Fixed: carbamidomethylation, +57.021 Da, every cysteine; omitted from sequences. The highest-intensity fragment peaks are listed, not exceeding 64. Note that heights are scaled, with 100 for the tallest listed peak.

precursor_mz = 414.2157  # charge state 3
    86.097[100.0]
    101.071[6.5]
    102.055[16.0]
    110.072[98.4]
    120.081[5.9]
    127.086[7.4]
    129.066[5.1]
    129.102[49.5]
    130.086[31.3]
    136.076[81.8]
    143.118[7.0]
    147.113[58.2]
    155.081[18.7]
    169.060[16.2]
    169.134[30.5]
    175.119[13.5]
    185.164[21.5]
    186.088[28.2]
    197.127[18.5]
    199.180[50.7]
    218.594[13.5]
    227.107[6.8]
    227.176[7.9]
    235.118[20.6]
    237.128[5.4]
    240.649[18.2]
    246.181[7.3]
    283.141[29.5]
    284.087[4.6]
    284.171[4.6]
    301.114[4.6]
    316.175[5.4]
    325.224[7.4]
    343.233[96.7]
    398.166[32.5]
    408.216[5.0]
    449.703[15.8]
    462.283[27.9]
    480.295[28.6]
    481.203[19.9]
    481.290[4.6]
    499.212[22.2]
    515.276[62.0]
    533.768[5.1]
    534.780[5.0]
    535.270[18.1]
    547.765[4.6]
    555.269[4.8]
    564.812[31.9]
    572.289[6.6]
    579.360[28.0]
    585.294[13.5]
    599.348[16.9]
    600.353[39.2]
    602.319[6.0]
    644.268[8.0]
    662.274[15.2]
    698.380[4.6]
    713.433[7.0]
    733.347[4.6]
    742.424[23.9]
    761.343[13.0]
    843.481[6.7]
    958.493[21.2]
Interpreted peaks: {"y1 +K": 147.113, "y2 +V": 246.181, "y3 +P": 343.233, "y4 +H": 480.295, "y4++": 240.649, "y5 +V": 579.360, "y6 +Y": 742.424, "y7 +T": 843.481, "y8 +D": 958.493, "y10++ +GQ": 572.289, "b2 +PG": 155.081, "b3 +Q": 283.141, "b4 +D": 398.166, "b5 +T": 499.212, "b6 +Y": 662.274, "b7 +V": 761.343, "b8++ +H": 449.703, "b10++ +PV": 547.765, "y1-H2O": 129.102, "y1-NH3": 130.086, "y3-H2O": 325.224, "y4-H2O": 462.283, "y9-H2O++": 534.780, "y9-NH3++": 535.270, "b5-H2O": 481.203, "b6-H2O": 644.268, "a2": 127.086, "a7": 733.347, "p-H2O+++": 408.216, "PV-CO internal": 169.134, "GQ internal": 186.088, "PV internal": 197.127, "HP internal": 235.118, "GQD internal": 301.114, "immonium Q": 101.071, "immonium H": 110.072, "immonium Y": 136.076}
Call: PGQDTYVHPVK - secure, 99%
Modified residues: none
Formula: C56H85N15O17
Calculated monoisotopic mass: 1239.6248 Da
Precursor mass error: +0.4 ppm
Matched intensity: 66%
Bonds covered: 10 of 10
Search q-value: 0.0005
Measured neutral mass: 1239.625 Da
Specificity: one end was not made by the enzyme
Order not shown by the fragments: none

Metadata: This sample is of Psylliodes chrysocephalus origin. Experimental condition: material: whole body, adult females (pool of 4). Protease for the digest: trypsin. How were the spectra acquired? On Q Exactive, using HCD.